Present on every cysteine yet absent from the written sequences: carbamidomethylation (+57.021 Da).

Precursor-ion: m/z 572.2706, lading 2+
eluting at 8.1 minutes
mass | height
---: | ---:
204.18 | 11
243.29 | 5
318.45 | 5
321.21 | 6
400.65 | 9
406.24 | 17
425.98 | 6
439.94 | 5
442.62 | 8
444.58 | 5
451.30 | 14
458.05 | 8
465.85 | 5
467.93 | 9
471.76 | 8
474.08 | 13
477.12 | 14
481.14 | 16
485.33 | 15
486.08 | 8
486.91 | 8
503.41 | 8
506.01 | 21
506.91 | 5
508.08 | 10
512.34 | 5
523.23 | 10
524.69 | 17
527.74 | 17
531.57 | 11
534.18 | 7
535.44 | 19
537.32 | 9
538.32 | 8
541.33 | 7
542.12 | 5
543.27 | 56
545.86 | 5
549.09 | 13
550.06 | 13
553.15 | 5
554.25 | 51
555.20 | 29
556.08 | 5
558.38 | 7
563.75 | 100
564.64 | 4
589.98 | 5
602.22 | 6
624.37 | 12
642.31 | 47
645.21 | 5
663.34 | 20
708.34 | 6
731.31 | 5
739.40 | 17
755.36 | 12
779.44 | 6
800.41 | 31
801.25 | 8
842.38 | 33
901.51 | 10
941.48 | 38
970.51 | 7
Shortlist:
- NGATHQVTCR: firm, 99%
PTMs: only the fixed ones | Molecular formula: C44H74N18O16S | Precursor error: +1.4 ppm | Intensity explained: 27% | Taxon: Homo sapiens | Precursor neutral mass: 1142.527 Da
Peak assignments: 563.75: precursor-H2O²⁺, 800.41: y6, 663.34: y5, 535.44: y4, 481.14: b5, 451.30: y7²⁺, 901.51: y7, 400.65: y6²⁺, 801.25: y6 M+1, 708.34: b7, 243.29: b3, 645.21: y5-H2O

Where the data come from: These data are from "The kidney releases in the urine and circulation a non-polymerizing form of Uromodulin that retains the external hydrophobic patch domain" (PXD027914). This one is from Homo sapiens. Experimental condition: method: Orbitrap Fusion Lumos, trypsin digest, CID. Enzymatic digestion was performed using trypsin. Fragmentation mode: CID. Fragment m/z values are accurate only to about 0.5.